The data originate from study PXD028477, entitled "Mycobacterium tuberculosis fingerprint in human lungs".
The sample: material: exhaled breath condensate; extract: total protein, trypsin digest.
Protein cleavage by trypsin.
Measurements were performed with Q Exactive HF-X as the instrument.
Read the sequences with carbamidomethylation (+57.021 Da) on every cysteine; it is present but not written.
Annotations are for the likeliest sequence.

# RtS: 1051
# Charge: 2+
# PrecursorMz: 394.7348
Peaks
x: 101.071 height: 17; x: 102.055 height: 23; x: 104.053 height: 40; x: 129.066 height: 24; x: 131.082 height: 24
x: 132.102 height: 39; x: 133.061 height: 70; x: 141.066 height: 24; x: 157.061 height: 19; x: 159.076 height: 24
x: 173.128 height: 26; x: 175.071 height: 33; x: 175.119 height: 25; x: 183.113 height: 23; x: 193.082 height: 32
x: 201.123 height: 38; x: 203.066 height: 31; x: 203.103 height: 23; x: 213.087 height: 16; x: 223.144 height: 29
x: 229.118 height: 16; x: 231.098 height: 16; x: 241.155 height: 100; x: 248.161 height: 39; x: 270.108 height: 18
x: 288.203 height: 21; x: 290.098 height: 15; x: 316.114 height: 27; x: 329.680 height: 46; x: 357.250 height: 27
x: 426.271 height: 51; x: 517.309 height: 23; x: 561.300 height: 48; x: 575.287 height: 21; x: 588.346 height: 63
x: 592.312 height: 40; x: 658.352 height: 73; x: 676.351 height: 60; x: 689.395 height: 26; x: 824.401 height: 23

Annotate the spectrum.
173.13: a2+, 175.12: y1+, 183.11: b2-H2O+, 201.12: b2+, 517.31: y5+, 588.35: y6+, 689.40: y7+

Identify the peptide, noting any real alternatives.
1. VTAALTGR | highly likely

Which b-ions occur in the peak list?
b2.

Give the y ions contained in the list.
y1, y5, y6 and y7.